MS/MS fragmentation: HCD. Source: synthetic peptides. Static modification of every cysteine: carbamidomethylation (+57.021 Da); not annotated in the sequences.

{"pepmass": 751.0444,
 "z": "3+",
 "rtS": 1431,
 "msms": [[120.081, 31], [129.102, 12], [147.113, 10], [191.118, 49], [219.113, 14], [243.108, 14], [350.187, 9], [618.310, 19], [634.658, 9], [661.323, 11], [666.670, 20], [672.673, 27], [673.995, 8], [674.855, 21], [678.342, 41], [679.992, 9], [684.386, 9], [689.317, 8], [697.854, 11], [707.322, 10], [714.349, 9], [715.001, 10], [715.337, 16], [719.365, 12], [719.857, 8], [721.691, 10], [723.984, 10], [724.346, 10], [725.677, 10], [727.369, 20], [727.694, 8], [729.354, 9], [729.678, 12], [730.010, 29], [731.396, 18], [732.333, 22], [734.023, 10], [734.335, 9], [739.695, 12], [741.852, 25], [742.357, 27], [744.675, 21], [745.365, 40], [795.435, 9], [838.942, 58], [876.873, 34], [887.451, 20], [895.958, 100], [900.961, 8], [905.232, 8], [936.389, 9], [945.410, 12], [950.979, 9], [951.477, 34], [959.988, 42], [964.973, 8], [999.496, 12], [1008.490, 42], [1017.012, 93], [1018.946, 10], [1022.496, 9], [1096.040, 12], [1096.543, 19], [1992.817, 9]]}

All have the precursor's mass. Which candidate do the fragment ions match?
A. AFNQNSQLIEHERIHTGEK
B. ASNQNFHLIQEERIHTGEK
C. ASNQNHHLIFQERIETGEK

The peptide is AFNQNSQLIEHERIHTGEK (A). In terms of matched b and y ions, the counts are 10 for A, 3 for B and 2 for C.

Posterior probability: 99%
Explained peaks:
- imm(F), 120.081
- y1-18, 129.102
- y1, 147.113
- a2, 191.118
- b2, 219.113
- internal NQ, 243.108
- y10^2, 618.310
- y11^2, 674.855
- y17^3, 678.342
- y18^3, 727.369
- y12^2, 731.396
- prec-17^3, 745.365
- y13^2, 795.435
- y14^2, 838.942
- y15-17^2, 887.451
- y15^2, 895.958
- b16-18^2, 950.979
- b16-17^2, 951.477
- b16^2, 959.988
- b9-17, 999.496
- y17-17^2, 1008.490
- y17^2, 1017.012